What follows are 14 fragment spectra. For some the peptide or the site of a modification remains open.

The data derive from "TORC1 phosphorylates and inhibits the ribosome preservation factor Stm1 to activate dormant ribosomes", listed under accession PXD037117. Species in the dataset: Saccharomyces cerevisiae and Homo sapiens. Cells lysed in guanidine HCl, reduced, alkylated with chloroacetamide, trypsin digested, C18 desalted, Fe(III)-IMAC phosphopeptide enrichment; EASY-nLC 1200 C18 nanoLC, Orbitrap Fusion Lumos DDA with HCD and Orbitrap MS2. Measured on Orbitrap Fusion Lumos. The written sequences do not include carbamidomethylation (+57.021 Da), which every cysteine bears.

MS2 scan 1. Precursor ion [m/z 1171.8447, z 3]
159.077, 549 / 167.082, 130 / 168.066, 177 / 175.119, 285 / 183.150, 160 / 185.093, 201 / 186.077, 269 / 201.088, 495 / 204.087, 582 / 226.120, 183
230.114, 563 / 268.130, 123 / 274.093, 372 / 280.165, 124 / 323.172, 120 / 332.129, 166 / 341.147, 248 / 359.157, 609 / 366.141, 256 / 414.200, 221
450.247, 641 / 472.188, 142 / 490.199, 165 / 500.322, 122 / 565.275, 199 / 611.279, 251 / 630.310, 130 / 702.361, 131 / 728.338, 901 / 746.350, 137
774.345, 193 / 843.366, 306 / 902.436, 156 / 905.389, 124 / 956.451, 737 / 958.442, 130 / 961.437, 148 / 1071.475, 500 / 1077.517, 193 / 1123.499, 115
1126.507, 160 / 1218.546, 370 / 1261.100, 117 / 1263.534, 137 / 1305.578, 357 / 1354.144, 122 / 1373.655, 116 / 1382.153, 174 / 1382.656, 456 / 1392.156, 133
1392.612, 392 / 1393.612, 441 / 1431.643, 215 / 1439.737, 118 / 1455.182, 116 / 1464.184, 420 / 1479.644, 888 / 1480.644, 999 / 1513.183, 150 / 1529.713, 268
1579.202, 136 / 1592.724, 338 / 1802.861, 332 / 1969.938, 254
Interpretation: SAAEMYGSVTEHPSPS(+79.97)PLLSSSFDLDYDFQR 50%; alternatively SAAEMYGSVTEHPS(+79.97)PSPLLSSSFDLDYDFQR 45%
Localization is not certain.
Neutral mass: 3512.512 Da
Labelled peaks for the leading candidate:
ion	m/z
y1	175.119
y3	450.247
y4	565.275
y5	728.338
y6	843.366
y7	956.451
y8	1071.475
y9	1218.546
y10	1305.578
y11	1392.612
y12	1479.644
y13	1592.724
y15	1802.861
b2	159.077
b3	230.114
b4	359.157
b5	490.199
b12	1263.534
b26²⁺	1393.612
y25-H3PO4²⁺	1382.153
b4-H2O	341.147
b5-H2O	472.188
int(PS-H2O)	167.082
int(PS)	185.093
int(AE)	201.088
int(AEM)	332.129
y25-H3PO4²⁺ isotope	1382.656
y12 isotope	1480.644

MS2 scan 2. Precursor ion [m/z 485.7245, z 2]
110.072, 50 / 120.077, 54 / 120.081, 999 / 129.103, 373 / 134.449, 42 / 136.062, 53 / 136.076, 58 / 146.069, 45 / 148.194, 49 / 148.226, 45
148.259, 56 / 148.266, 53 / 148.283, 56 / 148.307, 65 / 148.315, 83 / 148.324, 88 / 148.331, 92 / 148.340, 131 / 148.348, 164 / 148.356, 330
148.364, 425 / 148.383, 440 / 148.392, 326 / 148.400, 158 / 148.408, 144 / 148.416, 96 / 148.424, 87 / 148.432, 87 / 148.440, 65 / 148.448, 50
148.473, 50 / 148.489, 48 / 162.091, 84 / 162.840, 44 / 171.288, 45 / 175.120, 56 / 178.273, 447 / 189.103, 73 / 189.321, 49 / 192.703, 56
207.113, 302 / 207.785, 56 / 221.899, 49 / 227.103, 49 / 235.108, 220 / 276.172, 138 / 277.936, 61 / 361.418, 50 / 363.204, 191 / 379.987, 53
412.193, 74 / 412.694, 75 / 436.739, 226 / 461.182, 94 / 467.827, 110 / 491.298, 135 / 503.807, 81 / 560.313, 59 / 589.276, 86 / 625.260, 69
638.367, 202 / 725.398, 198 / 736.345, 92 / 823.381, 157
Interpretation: unassigned
Neutral mass: 969.434 Da

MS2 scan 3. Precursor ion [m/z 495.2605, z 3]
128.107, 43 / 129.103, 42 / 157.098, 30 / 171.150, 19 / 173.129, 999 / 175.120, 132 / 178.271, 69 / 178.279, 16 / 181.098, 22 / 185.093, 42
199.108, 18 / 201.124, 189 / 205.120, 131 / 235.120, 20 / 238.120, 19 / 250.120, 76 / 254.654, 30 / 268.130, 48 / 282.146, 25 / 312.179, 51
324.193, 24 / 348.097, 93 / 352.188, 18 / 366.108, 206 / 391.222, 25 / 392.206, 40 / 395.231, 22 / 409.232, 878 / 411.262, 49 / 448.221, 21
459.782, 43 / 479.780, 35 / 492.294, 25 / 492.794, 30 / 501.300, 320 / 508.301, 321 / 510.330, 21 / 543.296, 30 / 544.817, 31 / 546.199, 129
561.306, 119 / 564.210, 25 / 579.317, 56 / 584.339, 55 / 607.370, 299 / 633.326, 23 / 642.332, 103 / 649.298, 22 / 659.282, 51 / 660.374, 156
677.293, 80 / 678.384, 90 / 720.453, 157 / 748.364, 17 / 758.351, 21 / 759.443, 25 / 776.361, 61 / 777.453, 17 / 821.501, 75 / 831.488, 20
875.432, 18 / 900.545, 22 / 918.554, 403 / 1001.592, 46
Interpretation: TVPST(+79.97)PTLVVPHR 98%
Calculated monoisotopic mass: 1482.7596 Da | Backbone bonds with an ion: 9 of 12 | Neutral mass: 1482.760 Da
Labelled peaks:
ion	m/z
y1	175.120
y2	312.179
y3	409.232
y3²⁺	205.120
y4	508.301
y4²⁺	254.654
y5	607.370
y6	720.453
y7	821.501
y8	918.554
y8²⁺	459.782
y11²⁺	642.332
b2	201.124
y3-H2O	391.222
y3-NH3	392.206
y8-H2O	900.545
y9-H3PO4	1001.592
y9-H3PO4²⁺	501.300
y10-H3PO4²⁺	544.817
y11-H2O²⁺	633.326
a2	173.129
int(PS-CO)	157.098
int(PT-H2O)	181.098
int(PS)	185.093
int(PT)	199.108
int(PH)	235.120
int(PST(+79.97)-H2O)	348.097
int(PST(+79.97))	366.108
int(PTLV)	411.262
int(PTLVV)	510.330
int(PST(+79.97)PT)	564.210
int(PST(+79.97)PTL)	677.293

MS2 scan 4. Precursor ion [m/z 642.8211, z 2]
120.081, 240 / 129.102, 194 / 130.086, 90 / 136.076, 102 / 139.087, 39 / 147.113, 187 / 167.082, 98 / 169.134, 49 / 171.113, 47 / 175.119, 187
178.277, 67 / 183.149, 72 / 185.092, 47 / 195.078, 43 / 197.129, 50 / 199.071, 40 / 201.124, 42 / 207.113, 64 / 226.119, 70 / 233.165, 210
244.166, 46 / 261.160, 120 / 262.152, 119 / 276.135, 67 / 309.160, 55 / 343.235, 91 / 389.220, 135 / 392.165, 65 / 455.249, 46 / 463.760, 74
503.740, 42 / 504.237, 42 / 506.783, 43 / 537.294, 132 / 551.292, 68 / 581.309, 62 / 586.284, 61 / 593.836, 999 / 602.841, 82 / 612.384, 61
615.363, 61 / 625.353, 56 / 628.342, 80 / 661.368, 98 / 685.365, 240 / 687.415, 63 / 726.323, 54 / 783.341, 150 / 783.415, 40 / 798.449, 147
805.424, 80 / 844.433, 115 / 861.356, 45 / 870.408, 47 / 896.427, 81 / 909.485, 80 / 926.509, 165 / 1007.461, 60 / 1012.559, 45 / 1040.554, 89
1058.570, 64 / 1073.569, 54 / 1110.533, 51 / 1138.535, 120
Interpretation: LKYPVS(+79.97)QQNK 98%
Calculated monoisotopic mass: 1283.6275 Da | Backbone bonds with an ion: 5 of 9 | Neutral mass: 1283.628 Da
Labelled peaks:
ion	m/z
y1	147.113
y2	261.160
y3	389.220
y6	783.341
y6²⁺	392.165
y9²⁺	586.284
b7	896.427
b9	1138.535
y1-H2O	129.102
y1-NH3	130.086
y6-H3PO4	685.365
y9-H3PO4	1073.569
y9-H3PO4²⁺	537.294
b7-H3PO4	798.449
b8-H3PO4	926.509
b8-NH3	1007.461
b8-H3PO4²⁺	463.760
b8-H2O²⁺	503.740
b8-NH3²⁺	504.237
b9-H3PO4	1040.554
a9	1110.533
parent-H3PO4²⁺	593.836
int(PV-CO)	169.134
int(PV)	197.129
Y immonium	136.076

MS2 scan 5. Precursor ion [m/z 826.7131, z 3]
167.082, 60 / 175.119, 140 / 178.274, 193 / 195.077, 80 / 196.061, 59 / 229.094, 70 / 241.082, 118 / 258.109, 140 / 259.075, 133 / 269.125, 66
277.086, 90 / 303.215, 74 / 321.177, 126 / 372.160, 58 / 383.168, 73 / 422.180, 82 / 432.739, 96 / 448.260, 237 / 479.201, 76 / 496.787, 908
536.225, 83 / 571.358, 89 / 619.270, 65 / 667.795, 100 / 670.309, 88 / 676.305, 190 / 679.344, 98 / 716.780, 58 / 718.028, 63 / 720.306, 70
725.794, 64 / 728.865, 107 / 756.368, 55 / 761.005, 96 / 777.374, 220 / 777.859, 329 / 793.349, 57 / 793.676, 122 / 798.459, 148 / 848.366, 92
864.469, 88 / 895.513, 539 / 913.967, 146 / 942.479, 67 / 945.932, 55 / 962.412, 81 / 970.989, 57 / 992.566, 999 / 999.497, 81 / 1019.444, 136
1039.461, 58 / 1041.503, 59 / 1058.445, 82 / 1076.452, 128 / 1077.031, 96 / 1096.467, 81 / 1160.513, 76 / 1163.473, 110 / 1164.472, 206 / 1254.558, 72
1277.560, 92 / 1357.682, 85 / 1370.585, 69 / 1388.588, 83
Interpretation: no peptide assigned
Neutral mass: 2477.117 Da

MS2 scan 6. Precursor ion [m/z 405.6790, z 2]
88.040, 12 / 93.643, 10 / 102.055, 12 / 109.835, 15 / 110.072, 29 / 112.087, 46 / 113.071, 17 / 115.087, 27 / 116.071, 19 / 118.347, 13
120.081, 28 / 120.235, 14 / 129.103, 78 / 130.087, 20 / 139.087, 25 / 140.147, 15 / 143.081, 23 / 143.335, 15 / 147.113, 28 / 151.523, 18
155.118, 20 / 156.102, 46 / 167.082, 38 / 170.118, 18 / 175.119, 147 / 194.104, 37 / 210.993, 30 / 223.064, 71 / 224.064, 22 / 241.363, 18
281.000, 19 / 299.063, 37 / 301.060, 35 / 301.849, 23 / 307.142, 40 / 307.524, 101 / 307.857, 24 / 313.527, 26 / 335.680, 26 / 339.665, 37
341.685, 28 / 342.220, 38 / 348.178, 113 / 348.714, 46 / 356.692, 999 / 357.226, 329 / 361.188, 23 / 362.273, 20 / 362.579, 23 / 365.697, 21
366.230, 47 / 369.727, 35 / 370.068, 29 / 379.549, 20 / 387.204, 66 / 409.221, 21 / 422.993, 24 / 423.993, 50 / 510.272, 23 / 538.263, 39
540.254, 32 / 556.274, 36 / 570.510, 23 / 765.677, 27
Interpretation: unassigned
Neutral mass: 809.343 Da

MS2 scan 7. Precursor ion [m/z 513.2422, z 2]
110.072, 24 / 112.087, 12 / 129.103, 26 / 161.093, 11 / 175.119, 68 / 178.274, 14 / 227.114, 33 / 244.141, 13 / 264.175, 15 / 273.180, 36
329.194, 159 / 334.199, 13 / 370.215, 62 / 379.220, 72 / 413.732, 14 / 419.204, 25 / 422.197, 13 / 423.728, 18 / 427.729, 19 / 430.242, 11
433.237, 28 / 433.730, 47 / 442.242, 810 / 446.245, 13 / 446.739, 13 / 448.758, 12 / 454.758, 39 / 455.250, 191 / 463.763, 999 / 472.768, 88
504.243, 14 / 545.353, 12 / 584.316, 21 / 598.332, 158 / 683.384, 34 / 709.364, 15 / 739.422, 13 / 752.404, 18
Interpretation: unassigned
Neutral mass: 1024.470 Da

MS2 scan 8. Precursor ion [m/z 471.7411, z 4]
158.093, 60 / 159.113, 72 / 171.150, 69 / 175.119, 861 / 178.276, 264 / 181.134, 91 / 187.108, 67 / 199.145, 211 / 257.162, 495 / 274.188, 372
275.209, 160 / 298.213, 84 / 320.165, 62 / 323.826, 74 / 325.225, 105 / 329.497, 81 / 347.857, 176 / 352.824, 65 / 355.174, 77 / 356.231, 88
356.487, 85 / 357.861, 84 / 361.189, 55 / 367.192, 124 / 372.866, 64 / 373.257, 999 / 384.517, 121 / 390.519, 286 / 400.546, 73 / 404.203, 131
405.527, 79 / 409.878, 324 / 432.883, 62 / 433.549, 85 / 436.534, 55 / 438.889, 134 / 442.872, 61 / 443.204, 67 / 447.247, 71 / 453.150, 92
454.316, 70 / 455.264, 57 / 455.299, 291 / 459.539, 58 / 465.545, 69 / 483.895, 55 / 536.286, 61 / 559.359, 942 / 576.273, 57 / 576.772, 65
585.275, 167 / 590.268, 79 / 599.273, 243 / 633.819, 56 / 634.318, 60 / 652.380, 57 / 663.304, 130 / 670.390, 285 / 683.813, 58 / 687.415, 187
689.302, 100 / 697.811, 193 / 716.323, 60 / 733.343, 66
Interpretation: unidentified
Neutral mass: 1882.935 Da

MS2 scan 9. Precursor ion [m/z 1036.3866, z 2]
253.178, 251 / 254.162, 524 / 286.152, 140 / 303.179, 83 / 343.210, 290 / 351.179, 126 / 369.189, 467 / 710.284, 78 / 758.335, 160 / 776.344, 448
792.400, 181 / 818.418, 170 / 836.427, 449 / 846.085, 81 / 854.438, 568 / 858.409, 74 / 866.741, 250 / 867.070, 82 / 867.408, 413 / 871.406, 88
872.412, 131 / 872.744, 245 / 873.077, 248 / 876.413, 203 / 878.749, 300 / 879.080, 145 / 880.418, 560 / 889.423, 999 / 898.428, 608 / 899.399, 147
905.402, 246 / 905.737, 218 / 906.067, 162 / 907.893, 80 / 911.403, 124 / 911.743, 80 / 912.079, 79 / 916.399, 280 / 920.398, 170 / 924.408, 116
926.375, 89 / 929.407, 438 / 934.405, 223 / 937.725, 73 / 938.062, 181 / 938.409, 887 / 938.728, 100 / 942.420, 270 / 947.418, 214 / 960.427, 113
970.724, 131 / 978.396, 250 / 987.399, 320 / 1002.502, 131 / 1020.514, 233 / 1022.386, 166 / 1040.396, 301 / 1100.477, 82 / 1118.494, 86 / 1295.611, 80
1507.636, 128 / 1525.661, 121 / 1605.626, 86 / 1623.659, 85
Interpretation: no confident match
Neutral mass: 2070.759 Da

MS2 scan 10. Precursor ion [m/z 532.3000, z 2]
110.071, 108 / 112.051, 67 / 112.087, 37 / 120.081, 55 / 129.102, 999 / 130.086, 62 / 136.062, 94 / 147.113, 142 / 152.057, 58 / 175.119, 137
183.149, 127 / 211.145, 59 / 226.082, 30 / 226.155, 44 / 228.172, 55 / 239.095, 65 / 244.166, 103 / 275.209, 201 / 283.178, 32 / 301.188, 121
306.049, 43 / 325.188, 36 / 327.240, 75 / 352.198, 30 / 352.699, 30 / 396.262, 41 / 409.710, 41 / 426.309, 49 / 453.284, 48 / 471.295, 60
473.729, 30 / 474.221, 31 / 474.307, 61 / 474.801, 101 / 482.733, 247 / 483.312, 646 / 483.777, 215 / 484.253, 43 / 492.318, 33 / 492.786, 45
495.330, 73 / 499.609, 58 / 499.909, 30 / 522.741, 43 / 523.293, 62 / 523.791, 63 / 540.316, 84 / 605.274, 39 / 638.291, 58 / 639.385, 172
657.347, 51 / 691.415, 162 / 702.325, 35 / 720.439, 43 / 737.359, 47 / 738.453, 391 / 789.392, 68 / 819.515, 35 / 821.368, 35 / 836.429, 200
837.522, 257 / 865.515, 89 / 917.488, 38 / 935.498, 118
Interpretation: KVPVSKT(+79.97)PK 75%; alternatively KVPVS(+79.97)KTPK 15%; alternatively KVVPS(+79.97)KTPK 5%
Neutral mass: 1062.585 Da
Labelled peaks for the leading candidate:
ion	m/z
y1	147.113
y2	244.166
y7	836.429
y8	935.498
b2	228.172
b8	917.488
y1-H2O	129.102
y1-NH3	130.086
y2-H2O	226.155
y7-H3PO4	738.453
y7-H2O²⁺	409.710
y8-H3PO4	837.522
b2-NH3	211.145
b8-H3PO4	819.515
parent-H3PO4²⁺	483.312
parent-H2O²⁺	523.293
parent-NH3²⁺	523.791

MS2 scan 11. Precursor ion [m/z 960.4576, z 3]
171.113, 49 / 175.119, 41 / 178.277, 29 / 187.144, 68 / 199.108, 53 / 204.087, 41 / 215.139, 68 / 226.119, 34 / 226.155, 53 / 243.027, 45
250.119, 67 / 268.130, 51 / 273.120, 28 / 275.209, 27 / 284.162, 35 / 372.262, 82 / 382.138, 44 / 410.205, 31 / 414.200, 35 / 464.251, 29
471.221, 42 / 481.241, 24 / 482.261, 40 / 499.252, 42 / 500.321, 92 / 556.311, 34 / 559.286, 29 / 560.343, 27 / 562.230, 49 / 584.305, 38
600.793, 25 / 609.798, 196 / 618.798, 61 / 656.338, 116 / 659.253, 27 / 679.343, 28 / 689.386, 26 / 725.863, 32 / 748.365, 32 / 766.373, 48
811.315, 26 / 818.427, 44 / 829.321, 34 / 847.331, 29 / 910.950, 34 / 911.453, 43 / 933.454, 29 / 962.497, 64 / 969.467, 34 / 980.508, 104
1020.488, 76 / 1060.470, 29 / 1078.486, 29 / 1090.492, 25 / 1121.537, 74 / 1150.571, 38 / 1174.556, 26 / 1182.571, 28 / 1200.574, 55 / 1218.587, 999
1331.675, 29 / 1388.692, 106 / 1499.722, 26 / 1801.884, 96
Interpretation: TLS(+79.97)PTPASATAPTSQGIPTSDEESTPKK 95%
Calculated monoisotopic mass: 2878.3485 Da | Backbone bonds with an ion: 15 of 27 | Neutral mass: 2878.351 Da
Labelled peaks:
ion	m/z
y2	275.209
y3	372.262
y5	560.343
y6	689.386
y7	818.427
y8	933.454
y9	1020.488
y10	1121.537
y11	1218.587
y11²⁺	609.798
y12	1331.675
y13	1388.692
y17	1801.884
y23²⁺	1150.571
b2	215.139
b3	382.138
b11	1078.486
y11-H2O	1200.574
y11-H2O²⁺	600.793
y14-NH3	1499.722
b3-H3PO4	284.162
b5-H3PO4	482.261
b5-H2O	562.230
b11-H3PO4	980.508
b11-H2O	1060.470
a2	187.144
int(GI)	171.113
int(PT)	199.108
int(PK)	226.155
int(SQG)	273.120
int(PTSQ)	414.200
int(PTSQG)	471.221
int(PASATA)	499.252
int(PTSQGI)	584.305
int(PTSDEE)	659.253

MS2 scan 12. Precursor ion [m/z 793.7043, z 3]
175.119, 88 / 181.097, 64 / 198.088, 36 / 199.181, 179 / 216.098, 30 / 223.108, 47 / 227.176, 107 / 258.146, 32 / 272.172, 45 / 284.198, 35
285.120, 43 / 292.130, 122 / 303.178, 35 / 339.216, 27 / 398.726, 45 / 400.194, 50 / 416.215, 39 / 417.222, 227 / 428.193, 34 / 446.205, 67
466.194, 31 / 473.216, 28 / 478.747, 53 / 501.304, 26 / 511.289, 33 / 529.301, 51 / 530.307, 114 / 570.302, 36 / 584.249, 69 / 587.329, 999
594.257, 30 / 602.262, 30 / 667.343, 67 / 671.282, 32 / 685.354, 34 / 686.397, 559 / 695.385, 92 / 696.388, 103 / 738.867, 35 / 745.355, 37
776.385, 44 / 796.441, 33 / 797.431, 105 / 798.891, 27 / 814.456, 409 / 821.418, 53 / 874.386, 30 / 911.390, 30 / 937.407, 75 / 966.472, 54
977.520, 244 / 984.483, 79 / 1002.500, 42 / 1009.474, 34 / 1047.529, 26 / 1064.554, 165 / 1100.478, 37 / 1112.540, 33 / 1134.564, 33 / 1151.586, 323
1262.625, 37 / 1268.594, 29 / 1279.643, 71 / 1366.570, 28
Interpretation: LLGSSASS(+79.97)PGYQSSYQVGINQR 80%; alternatively LLGSSAS(+79.97)SPGYQSSYQVGINQR 15%
Localization is not certain.
Neutral mass: 2378.091 Da
Labelled peaks for the leading candidate:
ion	m/z
y1	175.119
y2	303.178
y3	417.222
y4	530.307
y5	587.329
y6	686.397
y7	814.456
y8	977.520
y9	1064.554
y10	1151.586
y11	1279.643
y14²⁺	798.891
b2	227.176
b3	284.198
b6	529.301
b10	937.407
b11	1100.478
y3-NH3	400.194
y5-NH3	570.302
y7-NH3	797.431
y9-NH3	1047.529
y10-NH3	1134.564
y11-NH3	1262.625
b6-H2O	511.289
b8-H3PO4	685.354
b11-H3PO4	1002.500
a2	199.181
a6	501.304
int(QS-H2O)	198.088
int(QS)	216.098
int(LGS)	258.146
int(YQ)	292.130
int(PGYQ)	446.205
int(YQSS)	466.194

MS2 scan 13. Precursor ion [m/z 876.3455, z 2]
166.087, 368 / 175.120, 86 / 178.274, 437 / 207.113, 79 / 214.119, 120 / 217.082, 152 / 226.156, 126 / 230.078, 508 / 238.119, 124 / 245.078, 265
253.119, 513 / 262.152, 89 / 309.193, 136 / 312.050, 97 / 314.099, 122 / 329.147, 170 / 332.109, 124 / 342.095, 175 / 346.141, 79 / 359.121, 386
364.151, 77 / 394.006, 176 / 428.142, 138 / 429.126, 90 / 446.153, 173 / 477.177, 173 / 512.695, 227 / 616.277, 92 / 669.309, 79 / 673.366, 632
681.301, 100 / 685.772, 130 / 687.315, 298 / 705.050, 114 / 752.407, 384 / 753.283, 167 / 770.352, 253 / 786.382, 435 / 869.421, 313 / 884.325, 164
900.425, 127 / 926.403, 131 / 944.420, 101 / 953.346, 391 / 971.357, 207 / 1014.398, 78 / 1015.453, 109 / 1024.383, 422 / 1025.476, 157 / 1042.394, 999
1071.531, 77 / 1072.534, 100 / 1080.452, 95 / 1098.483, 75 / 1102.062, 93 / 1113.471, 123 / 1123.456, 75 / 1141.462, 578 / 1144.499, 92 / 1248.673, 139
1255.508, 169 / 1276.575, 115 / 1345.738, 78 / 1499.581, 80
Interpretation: SST(+79.97)PKGDMSAVNDESF 65%; alternatively SS(+79.97)TPKGDMSAVNDESF 30%
Localization is not certain.
Neutral mass: 1750.676 Da
Labelled peaks for the leading candidate:
ion	m/z
y1	166.087
y2	253.119
b7	753.283
b8	884.325
b9	971.357
b10	1042.394
b11	1141.462
b12	1255.508
b13²⁺	685.772
b14	1499.581
y3-H2O	364.151
b9-H2O	953.346
b9-H2O²⁺	477.177
b10-H3PO4	944.420
b10-H2O	1024.383
b10-H2O²⁺	512.695
b11-H2O	1123.456
a10	1014.398
a11	1113.471
int(DES-H2O)	314.099
int(VND)	329.147
int(DES)	332.109
int(NDE)	359.121
int(NDES)	446.153
int(PKGDMS)	616.277

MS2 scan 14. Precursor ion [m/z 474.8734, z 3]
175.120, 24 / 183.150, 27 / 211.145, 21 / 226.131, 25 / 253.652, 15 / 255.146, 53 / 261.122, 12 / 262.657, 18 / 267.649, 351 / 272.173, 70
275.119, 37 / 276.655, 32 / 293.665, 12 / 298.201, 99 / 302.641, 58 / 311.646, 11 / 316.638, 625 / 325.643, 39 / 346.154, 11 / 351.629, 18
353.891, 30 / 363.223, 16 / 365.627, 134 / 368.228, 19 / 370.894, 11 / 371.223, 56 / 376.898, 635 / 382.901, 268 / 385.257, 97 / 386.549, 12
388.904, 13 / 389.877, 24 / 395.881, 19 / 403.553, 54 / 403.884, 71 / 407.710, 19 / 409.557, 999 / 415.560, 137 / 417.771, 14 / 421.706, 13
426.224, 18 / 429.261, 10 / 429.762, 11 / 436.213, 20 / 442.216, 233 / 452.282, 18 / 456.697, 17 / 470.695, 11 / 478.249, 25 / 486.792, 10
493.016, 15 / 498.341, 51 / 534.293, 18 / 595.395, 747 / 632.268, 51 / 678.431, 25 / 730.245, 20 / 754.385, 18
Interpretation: S(+79.97)RS(+79.97)RT(+79.97)PLLPR 99%
Calculated monoisotopic mass: 1421.5983 Da | Backbone bonds with an ion: 5 of 9 | Neutral mass: 1421.598 Da
Labelled peaks:
ion	m/z
y1	175.120
y2	272.173
y3	385.257
y4	498.341
y5	595.395
y5²⁺	298.201
y2-NH3	255.146
y3-NH3	368.228
y6-H3PO4	678.431
y7-H3PO4²⁺	417.771
b2-H3PO4	226.131
b4-H3PO4²⁺	275.119
b5-H3PO4	730.245
b5-H3PO4²⁺	365.627
b7-H3PO4²⁺	470.695
parent-H3PO4³⁺	442.216